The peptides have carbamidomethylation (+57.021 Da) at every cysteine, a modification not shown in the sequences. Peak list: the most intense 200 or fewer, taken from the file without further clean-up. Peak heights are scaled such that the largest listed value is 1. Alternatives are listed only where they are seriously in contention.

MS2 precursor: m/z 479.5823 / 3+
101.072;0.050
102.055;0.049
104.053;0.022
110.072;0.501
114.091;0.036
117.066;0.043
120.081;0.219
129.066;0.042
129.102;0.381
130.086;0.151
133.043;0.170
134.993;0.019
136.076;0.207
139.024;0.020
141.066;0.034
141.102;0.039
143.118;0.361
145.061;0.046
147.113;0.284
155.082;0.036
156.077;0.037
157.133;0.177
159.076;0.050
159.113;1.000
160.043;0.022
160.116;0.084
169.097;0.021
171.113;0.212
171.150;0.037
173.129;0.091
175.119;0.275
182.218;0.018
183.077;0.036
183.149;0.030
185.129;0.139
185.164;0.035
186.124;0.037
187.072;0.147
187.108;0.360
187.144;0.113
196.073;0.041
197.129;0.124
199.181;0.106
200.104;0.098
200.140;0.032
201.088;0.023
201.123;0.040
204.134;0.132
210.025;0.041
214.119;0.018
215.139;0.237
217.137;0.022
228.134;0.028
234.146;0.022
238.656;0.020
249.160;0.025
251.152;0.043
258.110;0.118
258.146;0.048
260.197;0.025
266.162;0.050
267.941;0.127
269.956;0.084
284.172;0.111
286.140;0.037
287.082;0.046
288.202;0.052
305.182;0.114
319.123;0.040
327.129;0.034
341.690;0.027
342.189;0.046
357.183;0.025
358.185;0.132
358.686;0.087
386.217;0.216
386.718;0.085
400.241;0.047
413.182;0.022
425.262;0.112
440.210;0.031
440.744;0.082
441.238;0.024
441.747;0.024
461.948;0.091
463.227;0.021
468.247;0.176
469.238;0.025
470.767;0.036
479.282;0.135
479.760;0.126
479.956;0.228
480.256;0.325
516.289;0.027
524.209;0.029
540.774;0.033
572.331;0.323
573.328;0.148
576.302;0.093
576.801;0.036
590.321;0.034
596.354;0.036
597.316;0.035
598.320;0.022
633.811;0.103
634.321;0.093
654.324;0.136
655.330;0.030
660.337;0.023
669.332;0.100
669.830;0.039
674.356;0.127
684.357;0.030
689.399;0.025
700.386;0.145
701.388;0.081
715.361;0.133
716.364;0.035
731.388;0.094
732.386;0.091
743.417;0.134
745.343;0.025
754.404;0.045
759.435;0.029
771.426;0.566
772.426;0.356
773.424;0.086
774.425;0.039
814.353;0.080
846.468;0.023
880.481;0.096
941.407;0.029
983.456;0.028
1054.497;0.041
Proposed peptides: {"VADAAEHFAQLHK": 0.99}
Mods: none
Matched intensity: 25%
Bonds covered: 8 of 12
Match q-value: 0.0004
Order taken from the database: A4-E6, A9-L11
Matched peaks:
110.072	Imm-H
129.102	y1-H2O
143.118	a2
147.113	y1
120.081	Imm-F
171.113	b2
130.086	y1-NH3
743.417	y6
258.110	internal ADA
284.172	y2
633.811	y11++
669.332	y12++
880.481	y7
576.302	y10++
440.744	y7++
101.072	Imm-Q
266.162	y2-H2O
102.055	Imm-E
258.146	a3
669.830	y12++ iso1
286.140	b3
576.801	y10++ iso1
596.354	y5

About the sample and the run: Conditions of this sample: organism: human gut metagenome; material: feces; clinical group: healthy; extract: protein fraction from sequential DNA/RNA/protein extraction, in-gel tryptic digest. Enzyme used for proteolysis: trypsin. The peptides were measured on Q Exactive HF.